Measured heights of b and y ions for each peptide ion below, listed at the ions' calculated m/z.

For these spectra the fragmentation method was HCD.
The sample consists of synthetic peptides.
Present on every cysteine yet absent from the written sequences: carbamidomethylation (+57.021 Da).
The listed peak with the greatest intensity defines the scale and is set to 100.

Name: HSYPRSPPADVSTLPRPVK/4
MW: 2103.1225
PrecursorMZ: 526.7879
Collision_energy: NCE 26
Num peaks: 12
147.11 9 y1+
298.70 9 y5++
449.28 9 y8++
554.76 64 b10++
596.39 100 y5+
604.30 36 b11++
647.81 18 b12++
653.35 36 b18+++
656.36 18 y18+++
698.34 36 b13++
709.47 9 y6+
810.52 18 y7+

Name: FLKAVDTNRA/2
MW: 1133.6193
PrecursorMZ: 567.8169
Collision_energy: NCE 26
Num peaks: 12
261.16 12 b2+
389.25 7 b3+
437.74 100 y8++
460.29 24 b4+
461.25 20 y4+
494.28 21 y9++
523.29 8 b9++
576.27 31 y5+
674.39 11 b6+
675.34 45 y6+
746.38 90 y7+
874.47 46 y8+

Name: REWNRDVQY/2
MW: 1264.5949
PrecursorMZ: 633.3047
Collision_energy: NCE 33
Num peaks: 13
182.08 14 y1+
286.15 11 b2+
310.14 5 y2+
371.69 8 b5++
429.20 100 b6++
472.23 6 b3+
478.74 11 b7++
542.77 19 b8++
586.27 9 b4+
680.34 4 y5+
794.38 4 y6+
980.46 23 y7+
1109.50 10 y8+

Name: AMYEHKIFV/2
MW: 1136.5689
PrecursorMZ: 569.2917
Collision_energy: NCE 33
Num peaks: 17
118.09 33 y1+
203.08 89 b2+
265.15 100 y2+
322.20 18 y5++
366.15 19 b3+
437.22 8 b7++
468.25 65 y7++
506.33 49 y4+
510.75 16 b8++
533.77 23 y8++
632.25 41 b5+
643.39 92 y5+
760.34 86 b6+
772.44 28 y6+
873.43 68 b7+
935.50 48 y7+
1020.50 10 b8+

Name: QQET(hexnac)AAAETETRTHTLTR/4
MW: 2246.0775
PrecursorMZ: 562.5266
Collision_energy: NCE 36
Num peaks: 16
175.12 13 y1+
257.12 6 b2+
386.17 1 b3+
389.25 2 y3+
472.58 2 y12+++
490.30 3 y4+
493.28 24 y8++
557.80 6 y9++
608.33 40 y10++
627.36 2 y5+
664.33 12 y16+++
672.85 31 y11++
708.37 79 y12++
728.40 5 y6+
743.88 100 y13++
779.40 73 y14++

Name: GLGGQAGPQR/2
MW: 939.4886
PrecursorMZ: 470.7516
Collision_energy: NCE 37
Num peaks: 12
171.11 26 b2+
175.12 22 y1+
228.13 6 b3+
285.16 3 b4+
303.18 3 y2+
400.23 21 y3+
457.25 75 y4+
528.29 80 y5+
638.33 3 b8+
656.35 11 y6+
713.37 19 y7+
770.39 100 y8+

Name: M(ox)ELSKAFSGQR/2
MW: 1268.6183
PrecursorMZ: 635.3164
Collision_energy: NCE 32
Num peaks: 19
175.12 15 y1+
277.09 56 b2+
360.20 10 y3+
390.17 46 b3+
397.22 10 y7++
440.74 12 y8++
447.23 24 y4+
477.20 10 b4+
497.28 24 y9++
561.80 10 y10++
594.30 63 y5+
605.30 2 b5+
665.34 100 y6+
676.33 5 b6+
793.43 44 y7+
823.40 2 b7+
880.46 100 y8+
993.55 39 y9+
1122.59 7 y10+

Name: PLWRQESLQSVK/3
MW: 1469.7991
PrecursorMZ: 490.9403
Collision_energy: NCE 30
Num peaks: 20
147.11 20 y1+
211.14 12 b2+
246.18 4 y2+
333.21 6 y3+
405.72 3 b6++
449.23 5 b7++
461.27 4 y4+
505.77 3 b8++
537.80 5 y9++
553.32 1 b4+
569.80 5 b9++
574.36 3 y5+
613.32 6 b10++
630.84 100 y10++
661.39 5 y6+
687.38 79 y11++
810.43 2 b6+
897.46 4 b7+
918.49 1 y8+
1010.54 3 b8+

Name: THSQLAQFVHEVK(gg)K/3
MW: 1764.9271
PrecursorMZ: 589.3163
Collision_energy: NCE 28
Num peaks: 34
147.11 8 y1+
239.11 66 b2+
319.67 2 b6++
326.15 7 b3+
377.71 18 y5++
383.70 3 b7++
389.25 10 y2+
427.25 4 y6++
454.20 5 b4+
457.23 4 b8++
488.32 8 y3+
500.78 5 y7++
564.81 2 y8++
567.29 7 b5+
575.29 7 b10++
600.33 13 y9++
617.36 14 y4+
638.33 6 b6+
639.81 4 b11++
656.87 14 y10++
689.35 3 b12++
720.90 10 y11++
754.42 35 y5+
764.42 100 y12++
766.38 13 b7+
810.42 6 b13++
832.95 2 y13++
853.49 10 y6+
913.45 10 b8+
1000.56 9 y7+
1012.52 7 b9+
1128.62 4 y8+
1199.65 6 y9+
1312.74 2 y10+

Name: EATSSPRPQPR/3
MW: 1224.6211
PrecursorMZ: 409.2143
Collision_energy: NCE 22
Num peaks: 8
201.09 3 b2+
327.20 2 y5++
375.72 100 y6++
419.24 83 y7++
462.75 91 y8++
497.28 6 y4+
513.28 72 y9++
548.80 8 y10++

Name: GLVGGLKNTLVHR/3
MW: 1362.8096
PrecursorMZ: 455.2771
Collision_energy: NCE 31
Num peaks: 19
156.59 1 y2++
171.11 23 b2+
175.12 22 y1+
206.13 3 y3++
262.67 1 y4++
270.18 4 b3+
312.18 22 y2+
327.20 3 b4+
411.25 44 y3+
434.26 16 y7++
490.80 4 y8++
519.31 12 y9++
524.33 17 y4+
547.83 100 y10++
597.36 75 y11++
625.38 23 y5+
739.42 56 y6+
840.49 7 b9+
867.52 15 y7+